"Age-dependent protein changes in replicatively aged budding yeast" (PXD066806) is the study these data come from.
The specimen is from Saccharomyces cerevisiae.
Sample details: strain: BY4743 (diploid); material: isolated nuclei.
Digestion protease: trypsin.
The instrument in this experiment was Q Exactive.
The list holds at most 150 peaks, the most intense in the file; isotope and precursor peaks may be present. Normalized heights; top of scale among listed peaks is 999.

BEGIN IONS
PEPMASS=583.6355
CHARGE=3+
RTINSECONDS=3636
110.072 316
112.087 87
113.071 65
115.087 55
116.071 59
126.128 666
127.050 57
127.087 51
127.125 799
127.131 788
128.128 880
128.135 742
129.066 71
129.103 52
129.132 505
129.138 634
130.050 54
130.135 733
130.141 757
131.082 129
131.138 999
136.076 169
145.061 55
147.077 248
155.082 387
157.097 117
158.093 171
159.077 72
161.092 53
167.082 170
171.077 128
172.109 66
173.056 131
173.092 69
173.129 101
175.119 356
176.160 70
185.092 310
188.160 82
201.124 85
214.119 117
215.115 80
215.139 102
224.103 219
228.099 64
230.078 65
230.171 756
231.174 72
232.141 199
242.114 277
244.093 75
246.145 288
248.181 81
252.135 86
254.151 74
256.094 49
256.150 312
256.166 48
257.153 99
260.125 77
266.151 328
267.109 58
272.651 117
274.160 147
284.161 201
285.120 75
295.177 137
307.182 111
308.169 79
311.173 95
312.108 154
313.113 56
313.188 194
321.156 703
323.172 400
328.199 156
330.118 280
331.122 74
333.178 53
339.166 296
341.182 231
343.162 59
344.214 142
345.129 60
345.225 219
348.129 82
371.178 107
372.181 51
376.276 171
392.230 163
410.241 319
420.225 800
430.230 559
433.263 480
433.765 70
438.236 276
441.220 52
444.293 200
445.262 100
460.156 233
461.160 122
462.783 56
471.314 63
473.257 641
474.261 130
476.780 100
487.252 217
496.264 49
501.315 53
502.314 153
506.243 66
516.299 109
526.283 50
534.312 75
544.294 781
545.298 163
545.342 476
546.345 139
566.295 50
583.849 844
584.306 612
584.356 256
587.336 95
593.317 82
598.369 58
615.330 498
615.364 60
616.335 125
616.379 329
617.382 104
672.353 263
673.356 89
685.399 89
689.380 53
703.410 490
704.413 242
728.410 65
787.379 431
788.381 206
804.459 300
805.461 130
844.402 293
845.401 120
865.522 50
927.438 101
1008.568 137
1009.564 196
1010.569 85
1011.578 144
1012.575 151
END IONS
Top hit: (+229.16)-NEAAGDGTTSATVLGR
ID confidence: 0.99
Modified residues: a TMT 6/10/11-plex tag on the N-terminus
Chemical formula: C68[13C]4H122N21[15N]O28
Monoisotopic mass: 1747.8903 Da
Precursor error: -3.2 ppm
Explained intensity: 52%
Cleavages seen: 15 of 15
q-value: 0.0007
Protein: Heat shock protein 60, mitochondrial (HSP60, P19882)
Stretches of unproven order: none
Assignments:
* 112.09 = immonium R-NH3
* 126.13 = reporter ion
* 127.13 = reporter ion
* 127.13 = reporter ion
* 128.13 = reporter ion
* 128.14 = reporter ion
* 129.13 = reporter ion
* 129.14 = reporter ion
* 130.14 = reporter ion
* 130.14 = reporter ion
* 131.14 = reporter ion
* 158.09 = y1-NH3
* 175.12 = y1
* 215.12 = y2-NH3
* 230.08 = int. GDG
* 230.17 = tag ion
* 231.17 = tag ion isotope
* 232.14 = y2
* 242.11 = int. GTT-H2O
* 244.09 = int. AGD
* 260.13 = int. GTT
* 328.20 = y3-NH3
* 344.21 = b1
* 345.23 = y3
* 444.29 = y4
* 445.26 = a2
* 473.26 = b2
* 474.26 = b2 isotope
* 516.30 = a3
* 526.28 = b3-H2O
* 544.29 = b3
* 545.30 = b3 isotope
* 545.34 = y5
* 546.35 = y5 isotope
* 587.34 = a4
* 598.37 = y6-H2O
* 615.33 = b4
* 616.34 = b4 isotope
* 616.38 = y6
* 617.38 = y6 isotope
* 672.35 = b5
* 673.36 = b5 isotope
* 685.40 = y7-H2O
* 703.41 = y7
* 704.41 = y7 isotope
* 787.38 = b6
* 788.38 = b6 isotope
* 804.46 = y8
* 805.46 = y8 isotope
* 844.40 = b7
* 845.40 = b7 isotope
* 927.44 = b8-H2O